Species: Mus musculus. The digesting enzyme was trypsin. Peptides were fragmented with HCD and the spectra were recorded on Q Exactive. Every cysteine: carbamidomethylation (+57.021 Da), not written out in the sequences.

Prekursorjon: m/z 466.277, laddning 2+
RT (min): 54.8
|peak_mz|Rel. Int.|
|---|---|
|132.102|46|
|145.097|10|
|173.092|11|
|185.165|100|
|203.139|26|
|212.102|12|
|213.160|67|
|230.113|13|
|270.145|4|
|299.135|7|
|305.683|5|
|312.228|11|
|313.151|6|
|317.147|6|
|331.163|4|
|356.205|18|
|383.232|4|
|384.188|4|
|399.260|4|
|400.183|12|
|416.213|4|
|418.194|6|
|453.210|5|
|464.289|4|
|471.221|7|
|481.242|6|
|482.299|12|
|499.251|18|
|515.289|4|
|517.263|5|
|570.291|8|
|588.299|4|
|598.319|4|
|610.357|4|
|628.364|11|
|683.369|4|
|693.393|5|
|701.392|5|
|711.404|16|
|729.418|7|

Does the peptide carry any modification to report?
No, there is none to report.

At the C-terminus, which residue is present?
Leucine or isoleucine, symbol L/I.

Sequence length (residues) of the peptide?
Peptide length = 9 residues.

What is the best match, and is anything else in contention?
LVVSTQTAL (almost certain, 99%)

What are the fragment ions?
185.165 (a2) | 213.160 (b2) | 132.102 (y1) | 203.139 (y2) | 711.404 (b7-18) | 230.113 (int(TQ)) | 212.102 (int(TQ-18)) | 482.299 (b5-18) | 173.092 (int(TA)) | 312.228 (b3) | 628.364 (b6) | 145.097 (int(TA-28)) | 729.418 (b7) | 299.135 (int(STQ-18)) | 317.147 (int(STQ)) | 313.151 (int(TQT-18)) | 418.194 (int(STQT)) | 610.357 (b6-18) | 331.163 (int(TQT)) | 416.213 (int(VSTQ)) | 399.260 (b4)

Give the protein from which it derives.
Albumin (ALB, P02769, Bos taurus), residues 598 to 606.